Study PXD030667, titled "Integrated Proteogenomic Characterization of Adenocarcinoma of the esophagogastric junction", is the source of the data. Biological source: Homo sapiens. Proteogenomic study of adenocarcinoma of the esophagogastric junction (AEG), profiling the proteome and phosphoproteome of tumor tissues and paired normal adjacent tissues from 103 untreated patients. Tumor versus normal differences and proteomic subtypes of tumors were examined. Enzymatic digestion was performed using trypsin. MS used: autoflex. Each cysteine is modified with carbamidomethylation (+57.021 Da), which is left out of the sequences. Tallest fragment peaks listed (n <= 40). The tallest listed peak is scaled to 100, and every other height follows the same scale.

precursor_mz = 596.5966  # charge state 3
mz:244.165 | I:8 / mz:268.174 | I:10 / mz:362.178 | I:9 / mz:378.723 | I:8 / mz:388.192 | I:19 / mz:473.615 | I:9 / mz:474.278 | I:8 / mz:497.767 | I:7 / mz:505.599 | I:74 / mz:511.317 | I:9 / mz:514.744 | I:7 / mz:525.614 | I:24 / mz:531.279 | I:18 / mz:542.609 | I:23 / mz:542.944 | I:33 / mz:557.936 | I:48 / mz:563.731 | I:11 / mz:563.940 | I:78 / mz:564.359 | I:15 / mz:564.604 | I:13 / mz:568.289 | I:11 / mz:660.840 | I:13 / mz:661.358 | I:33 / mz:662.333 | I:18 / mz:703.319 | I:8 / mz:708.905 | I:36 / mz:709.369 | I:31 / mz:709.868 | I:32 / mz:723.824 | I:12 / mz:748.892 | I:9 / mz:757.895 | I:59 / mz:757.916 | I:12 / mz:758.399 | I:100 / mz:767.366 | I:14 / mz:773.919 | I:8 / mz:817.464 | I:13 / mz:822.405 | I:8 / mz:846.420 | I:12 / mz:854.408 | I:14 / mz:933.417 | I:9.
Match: KRPS[Phospho]LPSS[Phospho]PS[Phospho]PGLPK (moderate, 70%)
Fragment ions: 244.165 -> y2+, 268.174 -> b2-NH3+, 388.192 -> y7++, 511.317 -> y5+, 514.744 -> y10-H3PO4++, 563.731 -> y10++, 563.940 -> precursor-H3PO4+++, 564.359 -> b5-H3PO4+, 662.333 -> b5+, 703.319 -> y13-H3PO4++, 723.824 -> b13-H3PO4++, 846.420 -> b7+